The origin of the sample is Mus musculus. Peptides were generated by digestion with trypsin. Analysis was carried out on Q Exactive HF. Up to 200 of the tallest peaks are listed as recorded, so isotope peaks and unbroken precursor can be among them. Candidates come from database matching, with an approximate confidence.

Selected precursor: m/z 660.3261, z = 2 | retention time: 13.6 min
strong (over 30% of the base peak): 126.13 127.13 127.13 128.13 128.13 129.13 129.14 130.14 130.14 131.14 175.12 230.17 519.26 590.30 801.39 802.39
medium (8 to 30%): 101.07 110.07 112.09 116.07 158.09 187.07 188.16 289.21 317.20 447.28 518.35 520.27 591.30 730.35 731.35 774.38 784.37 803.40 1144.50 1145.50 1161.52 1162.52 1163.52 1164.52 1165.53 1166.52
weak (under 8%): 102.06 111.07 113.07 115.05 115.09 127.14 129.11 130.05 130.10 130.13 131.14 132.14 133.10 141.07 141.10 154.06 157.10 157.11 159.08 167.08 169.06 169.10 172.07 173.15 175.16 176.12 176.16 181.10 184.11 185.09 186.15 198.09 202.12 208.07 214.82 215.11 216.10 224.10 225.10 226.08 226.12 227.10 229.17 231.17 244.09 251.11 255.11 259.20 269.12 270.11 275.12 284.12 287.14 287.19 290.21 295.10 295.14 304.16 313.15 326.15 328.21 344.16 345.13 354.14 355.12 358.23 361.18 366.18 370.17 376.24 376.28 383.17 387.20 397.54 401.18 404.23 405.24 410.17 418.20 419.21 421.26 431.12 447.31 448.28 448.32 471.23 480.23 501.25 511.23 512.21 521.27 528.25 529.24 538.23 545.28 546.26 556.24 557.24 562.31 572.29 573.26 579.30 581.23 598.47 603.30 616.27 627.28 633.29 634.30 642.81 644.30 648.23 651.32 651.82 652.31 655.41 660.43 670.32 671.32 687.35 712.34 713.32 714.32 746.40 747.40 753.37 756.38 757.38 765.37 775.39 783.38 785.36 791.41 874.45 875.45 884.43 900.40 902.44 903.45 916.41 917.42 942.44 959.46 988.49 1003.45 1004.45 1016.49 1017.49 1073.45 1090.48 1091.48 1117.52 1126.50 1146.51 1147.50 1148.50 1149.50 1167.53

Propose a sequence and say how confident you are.
(tmt)-SSDAPSQGGER 0.99

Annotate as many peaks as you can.
175.12: y1
304.16: y2
361.18: y3
418.20: y4
546.26: y5
633.29: y6
730.35: y7
801.39: y8
916.41: y9
1003.45: y10
317.20: b1
404.23: b2
519.26: b3
590.30: b4
687.35: b5
774.38: b6
902.44: b7
959.46: b8
1016.49: b9
157.11: y1-18
158.09: y1-17
287.14: y2-17
344.16: y3-17
401.18: y4-17
528.25: y5-18
529.24: y5-17
616.27: y6-17
712.34: y7-18
713.32: y7-17
783.38: y8-18
501.25: b3-18
572.29: b4-18
756.38: b6-18
884.43: b7-18
942.44: b8-17
289.21: a1
376.24: a2
562.31: a4
874.45: a7
988.49: a9
651.32: precursor-18(2+)
115.05: int(GG)
141.10: int(AP-28)
157.10: int(PS-28)
159.08: int(DA-28)
167.08: int(PS-18)
169.10: int(AP)
185.09: int(PS)
187.07: int(DA)
198.09: int(SQ-18)
216.10: int(SQ)
226.08: int(GGE-18)
244.09: int(GGE)
284.12: int(DAP)
295.14: int(PSQ-18)
313.15: int(PSQ)
370.17: int(PSQG)
556.24: int(PSQGGE)
101.07: immonium Q
102.06: immonium E
112.09: immonium R-17
129.11: immonium R
230.17: cleaved tag
126.13: reporter
127.13: reporter
127.13: reporter
127.14: reporter
128.13: reporter
128.13: reporter
129.13: reporter
129.14: reporter
130.14: reporter
130.14: reporter
131.14: reporter
131.14: reporter
132.14: reporter M+1
176.12: y1 M+1
231.17: cleaved tag M+1
290.21: a1 M+1
405.24: b2 M+1
419.21: y4 M+1
520.27: b3 M+1
521.27: b3 M+2
557.24: int(PSQGGE) M+1
591.30: b4 M+1
634.30: y6 M+1
651.82: precursor-18(2+) M+1
714.32: y7-17 M+1
731.35: y7 M+1
757.38: b6-18 M+1
775.39: b6 M+1
802.39: y8 M+1
803.40: y8 M+2
875.45: a7 M+1
903.45: b7 M+1
917.42: y9 M+1
1004.45: y10 M+1
1017.49: b9 M+1

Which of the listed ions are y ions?
y1, y2, y3, y4, y5, y6, y7, y8, y9 and y10.

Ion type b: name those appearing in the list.
b1, b2, b3, b4, b5, b6, b7, b8 and b9.

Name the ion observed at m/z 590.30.
The peak at m/z 590.30 is b4: the first 4 residues (SSDA), charge 1+.

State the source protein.
Lysyl oxidase homolog 1 (Loxl1, P97873), residues 369 to 379.